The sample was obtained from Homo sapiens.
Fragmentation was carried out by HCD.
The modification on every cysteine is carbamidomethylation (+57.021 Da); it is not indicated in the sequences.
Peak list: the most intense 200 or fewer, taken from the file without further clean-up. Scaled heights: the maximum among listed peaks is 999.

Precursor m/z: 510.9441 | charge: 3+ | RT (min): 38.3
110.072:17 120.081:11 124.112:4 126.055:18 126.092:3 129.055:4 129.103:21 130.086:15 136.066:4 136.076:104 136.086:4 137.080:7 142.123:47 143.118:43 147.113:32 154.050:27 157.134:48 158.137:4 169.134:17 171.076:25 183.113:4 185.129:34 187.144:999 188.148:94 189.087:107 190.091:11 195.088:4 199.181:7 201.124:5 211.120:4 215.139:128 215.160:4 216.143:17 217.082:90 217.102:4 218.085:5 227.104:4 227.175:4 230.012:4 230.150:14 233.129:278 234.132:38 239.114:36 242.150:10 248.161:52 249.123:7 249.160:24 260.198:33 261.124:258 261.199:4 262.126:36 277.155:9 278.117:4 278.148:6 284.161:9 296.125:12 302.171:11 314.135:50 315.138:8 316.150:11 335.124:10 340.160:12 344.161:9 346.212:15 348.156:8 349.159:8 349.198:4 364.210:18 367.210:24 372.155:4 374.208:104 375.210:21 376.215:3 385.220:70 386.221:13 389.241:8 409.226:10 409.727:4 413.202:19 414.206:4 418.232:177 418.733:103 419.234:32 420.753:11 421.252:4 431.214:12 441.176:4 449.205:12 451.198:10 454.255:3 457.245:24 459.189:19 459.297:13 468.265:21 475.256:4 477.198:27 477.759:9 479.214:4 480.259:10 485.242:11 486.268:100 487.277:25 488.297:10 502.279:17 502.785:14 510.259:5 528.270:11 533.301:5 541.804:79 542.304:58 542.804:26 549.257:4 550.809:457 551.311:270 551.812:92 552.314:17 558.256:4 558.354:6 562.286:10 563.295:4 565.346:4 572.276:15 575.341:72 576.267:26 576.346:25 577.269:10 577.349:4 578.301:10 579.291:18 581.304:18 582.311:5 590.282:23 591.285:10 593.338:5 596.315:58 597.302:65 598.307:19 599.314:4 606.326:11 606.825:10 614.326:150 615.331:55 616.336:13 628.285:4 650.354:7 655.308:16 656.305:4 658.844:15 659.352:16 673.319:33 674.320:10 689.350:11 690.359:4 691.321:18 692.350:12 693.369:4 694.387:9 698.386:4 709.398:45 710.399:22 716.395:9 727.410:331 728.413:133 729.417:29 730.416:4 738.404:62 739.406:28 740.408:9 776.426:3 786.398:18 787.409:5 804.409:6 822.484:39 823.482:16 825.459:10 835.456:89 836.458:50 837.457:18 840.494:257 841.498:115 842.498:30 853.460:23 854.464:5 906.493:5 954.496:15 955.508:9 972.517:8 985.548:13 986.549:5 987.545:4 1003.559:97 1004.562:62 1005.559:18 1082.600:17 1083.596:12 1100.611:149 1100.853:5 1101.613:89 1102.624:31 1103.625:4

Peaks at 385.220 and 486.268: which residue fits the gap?
The spacing of 101.048 matches threonine (T), whose residue mass is 101.048.

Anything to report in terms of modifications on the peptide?
No, there is none to report.

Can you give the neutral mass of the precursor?
Taking the proton mass 1.00728 off the m/z and then multiplying by 3 gives 1529.810 Da.

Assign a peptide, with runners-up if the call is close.
TISEPYIIQTHTK
Confidence: secure

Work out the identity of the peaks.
[(110.072, "immonium H"), (129.103, "y1-H2O"), (130.086, "y1-NH3"), (136.076, "immonium Y"), (137.080, "immonium Y 13C"), (147.113, "y1"), (183.113, "int. IS-H2O"), (187.144, "a2"), (188.148, "a2 13C"), (189.087, "int. SE-CO"), (190.091, "int. SE-CO 13C"), (199.181, "int. II-CO"), (201.124, "int. IS"), (211.120, "int. TH-CO"), (215.139, "b2"), (216.143, "b2 13C"), (217.082, "int. SE"), (218.085, "int. SE 13C"), (227.104, "int. EP"), (227.175, "int. II"), (230.150, "y2-H2O"), (233.129, "int. PY-CO"), (234.132, "int. PY-CO 13C"), (239.114, "int. TH"), (242.150, "int. IQ"), (248.161, "y2"), (249.160, "int. YI-CO"), (261.124, "int. PY"), (262.126, "int. PY 13C"), (277.155, "int. YI"), (284.161, "b3-H2O"), (296.125, "int. SEP-H2O"), (302.171, "b3"), (314.135, "int. SEP"), (315.138, "int. SEP 13C"), (340.160, "int. THT"), (364.210, "y6^2"), (367.210, "y3-H2O"), (374.208, "int. PYI"), (375.210, "int. PYI 13C"), (376.215, "int. PYI 13C2"), (385.220, "y3"), (386.221, "y3 13C"), (413.202, "b4-H2O"), (414.206, "b4-H2O 13C"), (420.753, "y7^2"), (421.252, "y7^2 13C"), (431.214, "b4"), (477.198, "int. SEPY"), (480.259, "int. IQTH"), (486.268, "y4"), (502.279, "y8^2"), (502.785, "y8^2 13C"), (528.270, "b5"), (541.804, "y9-H2O^2"), (542.304, "y9-H2O^2 13C"), (542.804, "y9-H2O^2 13C2"), (550.809, "y9^2"), (551.311, "y9^2 13C"), (551.812, "y9^2 13C2"), (552.314, "y9^2 13C3"), (596.315, "y5-H2O"), (597.302, "y5-NH3"), (598.307, "y5-NH3 13C"), (599.314, "y5-NH3 13C2"), (606.326, "y10-H2O^2"), (606.825, "y10-H2O^2 13C"), (614.326, "y5"), (615.331, "y5 13C"), (616.336, "y5 13C2"), (658.844, "y11^2"), (673.319, "b6-H2O"), (674.320, "b6-H2O 13C"), (709.398, "y6-H2O"), (710.399, "y6-H2O 13C"), (716.395, "int. PYIIQT"), (727.410, "y6"), (728.413, "y6 13C"), (729.417, "y6 13C2"), (730.416, "y6 13C3"), (786.398, "b7-H2O"), (804.409, "b7"), (822.484, "y7-H2O"), (823.482, "y7-H2O 13C"), (840.494, "y7"), (841.498, "y7 13C"), (842.498, "y7 13C2"), (985.548, "y8-H2O"), (986.549, "y8-H2O 13C"), (987.545, "y8-H2O 13C2"), (1003.559, "y8"), (1004.562, "y8 13C"), (1005.559, "y8 13C2"), (1082.600, "y9-H2O"), (1083.596, "y9-H2O 13C"), (1100.611, "y9"), (1101.613, "y9 13C"), (1102.624, "y9 13C2"), (1103.625, "y9 13C3")]

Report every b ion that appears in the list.
b2, b3, b4, b5 and b7.

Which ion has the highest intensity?
m/z 187.144 represents a2, namely the first 2 residues (TI), charge 1+, minus CO.

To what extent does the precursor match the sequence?
The theoretical m/z is 510.9436, which gives an error of +1.0 ppm.